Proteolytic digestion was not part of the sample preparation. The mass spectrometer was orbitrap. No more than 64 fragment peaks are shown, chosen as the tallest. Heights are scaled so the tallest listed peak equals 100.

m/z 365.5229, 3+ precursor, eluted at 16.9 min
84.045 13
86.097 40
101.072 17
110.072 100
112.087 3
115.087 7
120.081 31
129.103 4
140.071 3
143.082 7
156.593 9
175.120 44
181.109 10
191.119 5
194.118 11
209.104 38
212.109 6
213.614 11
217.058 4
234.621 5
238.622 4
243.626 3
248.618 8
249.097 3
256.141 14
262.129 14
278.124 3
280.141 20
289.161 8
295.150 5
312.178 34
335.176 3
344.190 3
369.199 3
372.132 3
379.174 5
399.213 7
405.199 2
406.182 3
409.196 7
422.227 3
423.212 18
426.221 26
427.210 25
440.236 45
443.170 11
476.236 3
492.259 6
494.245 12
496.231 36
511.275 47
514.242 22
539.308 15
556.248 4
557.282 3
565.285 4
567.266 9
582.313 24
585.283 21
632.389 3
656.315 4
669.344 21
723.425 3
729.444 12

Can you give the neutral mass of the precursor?
Applying (m/z − 1.00728) × 3 yields 1093.547 Da.

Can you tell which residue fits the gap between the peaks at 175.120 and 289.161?
Gap: 114.041 | Match: asparagine (N) | Residue mass: 114.043

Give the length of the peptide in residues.
Length: 9 residues.

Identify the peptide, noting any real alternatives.
#1 HSM[Oxidation]ALIHNR (almost certain, 98%)

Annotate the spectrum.
175.120  y1
289.161  y2
426.221  y3
213.614  y3^2
539.308  y4
723.425  y6
372.132  b3
443.170  b4
556.248  b5
669.344  b6
335.176  b6^2
409.196  y3-17
379.174  b4-64
492.259  b5-64
344.190  precursor-64^3
86.097  immonium L/I
110.072  immonium H
112.087  immonium R-17
Likely interfering peptide: HAAFSAAQHR, 3+, precursor 365.85. Ions: b2 209.104, b3 280.141, y2 312.178, b4 427.210, y3 440.236, y4 511.275, b5 514.242, y5 582.313, b6 585.283, b7 656.315